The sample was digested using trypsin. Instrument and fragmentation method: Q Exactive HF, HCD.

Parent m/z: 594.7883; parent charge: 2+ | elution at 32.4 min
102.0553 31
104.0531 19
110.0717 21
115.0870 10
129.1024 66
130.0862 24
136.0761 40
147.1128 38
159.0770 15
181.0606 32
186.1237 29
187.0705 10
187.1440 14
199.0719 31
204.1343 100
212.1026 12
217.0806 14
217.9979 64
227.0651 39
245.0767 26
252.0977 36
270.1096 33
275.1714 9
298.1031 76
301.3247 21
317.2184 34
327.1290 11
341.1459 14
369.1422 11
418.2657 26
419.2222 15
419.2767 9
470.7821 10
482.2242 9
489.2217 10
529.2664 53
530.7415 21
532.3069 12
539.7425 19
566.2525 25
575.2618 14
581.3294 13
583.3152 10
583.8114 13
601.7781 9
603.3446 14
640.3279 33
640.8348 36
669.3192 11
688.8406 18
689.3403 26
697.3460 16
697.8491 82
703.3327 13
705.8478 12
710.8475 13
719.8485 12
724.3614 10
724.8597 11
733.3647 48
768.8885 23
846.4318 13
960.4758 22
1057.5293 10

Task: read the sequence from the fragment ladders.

A precursor at m/z 594.7883 with charge 2+ means a neutral mass of 1187.562 Da.

y ladder as read from the C-terminus, with water plus a proton (19.018) as the base:
y1 147.1128: +128.0950 = K
y2 204.1343: +57.0215 = G
y3 275.1714: +71.0371 = A
y5 419.2222: +144.0508 = possibly G + S
y6 532.3069: +113.0847 = L/I
y7 603.3446: +71.0377 = A
y9 846.4318: +243.0872 = possibly D + Q, or E + N, or G + W
y10 960.4758: +114.0440 = N
y11 1057.5293: +97.0535 = P
Intact peptide (MH+) less the final y ion: 131.04 = M

Partial sequence: MPN[243.0872]AL[144.0508]AGK. Each L may be isoleucine.

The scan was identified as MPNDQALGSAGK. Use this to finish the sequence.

DQ weighs 243.086, for the gap of 243.0872.
GS weighs 144.053, for the gap of 144.0508.
The whole peptide comes to 1187.560 Da, against 1187.562 measured.

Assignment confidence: 99%
Identified fragments: y1 = 147.1128; y2 = 204.1343; y3 = 275.1714; y5 = 419.2222; y6 = 532.3069; y7 = 603.3446; y9 = 846.4318; y10 = 960.4758; y11 = 1057.5293; y11++ = 529.2664; y1-H2O = 129.1024; y1-NH3 = 130.0862; y2-H2O = 186.1237; internal PND = 327.1290; M immonium = 104.0531